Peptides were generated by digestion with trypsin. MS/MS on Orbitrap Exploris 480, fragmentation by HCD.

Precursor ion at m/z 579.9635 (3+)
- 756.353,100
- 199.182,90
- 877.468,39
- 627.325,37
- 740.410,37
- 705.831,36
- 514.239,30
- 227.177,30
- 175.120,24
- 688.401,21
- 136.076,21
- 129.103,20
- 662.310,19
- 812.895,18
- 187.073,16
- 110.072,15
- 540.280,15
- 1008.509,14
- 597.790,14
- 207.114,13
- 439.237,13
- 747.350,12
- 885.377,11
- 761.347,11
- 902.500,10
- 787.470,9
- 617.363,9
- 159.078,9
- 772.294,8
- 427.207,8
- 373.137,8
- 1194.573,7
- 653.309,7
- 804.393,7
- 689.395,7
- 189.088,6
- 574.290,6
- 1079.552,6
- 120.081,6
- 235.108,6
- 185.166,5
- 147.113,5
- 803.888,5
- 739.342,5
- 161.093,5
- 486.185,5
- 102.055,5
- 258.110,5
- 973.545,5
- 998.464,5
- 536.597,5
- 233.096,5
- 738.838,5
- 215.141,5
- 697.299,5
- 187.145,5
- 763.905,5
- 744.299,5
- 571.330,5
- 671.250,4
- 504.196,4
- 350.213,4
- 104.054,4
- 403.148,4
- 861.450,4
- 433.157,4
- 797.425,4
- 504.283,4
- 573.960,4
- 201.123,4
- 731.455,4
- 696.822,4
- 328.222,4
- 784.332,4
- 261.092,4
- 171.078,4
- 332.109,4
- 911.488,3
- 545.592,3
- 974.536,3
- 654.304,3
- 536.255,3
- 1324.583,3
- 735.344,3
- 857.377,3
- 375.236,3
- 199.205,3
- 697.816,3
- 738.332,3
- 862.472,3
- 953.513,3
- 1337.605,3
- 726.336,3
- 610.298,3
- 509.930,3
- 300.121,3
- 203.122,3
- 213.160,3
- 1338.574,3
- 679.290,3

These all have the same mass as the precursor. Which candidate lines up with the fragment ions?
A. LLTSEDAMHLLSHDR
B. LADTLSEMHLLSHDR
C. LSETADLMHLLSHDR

Best fit: A

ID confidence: 99%
Annotation:
102.055: imm. E
104.054: imm. M
110.072: imm. H
159.078: DA-CO internal
161.093: TS-CO internal
171.078: TS-H2O internal
175.120: y1
187.073: DA internal
187.145: LT-CO internal
189.088: TS internal
199.182: a2
201.123: LS internal
215.141: LT internal
227.177: b2
328.222: b3
332.109: SED internal
403.148: SEDA internal
427.207: y3
433.157: TSED internal
439.237: y7(2+)
514.239: y4
540.280: y9(2+)
573.960: precursor-H2O(3+)
574.290: precursor-NH3(3+)
597.790: y10(2+)
610.298: y5-NH3
627.325: y5
653.309: y11-H2O(2+)
662.310: y11(2+)
696.822: y12-H2O(2+)
705.831: y12(2+)
740.410: y6
747.350: y13-H2O(2+)
756.353: y13(2+)
803.888: y14-H2O(2+)
804.393: y14-H2O(2+) iso1
812.895: y14(2+)
877.468: y7
998.464: b9
1008.509: y8
1079.552: y9
1194.573: y10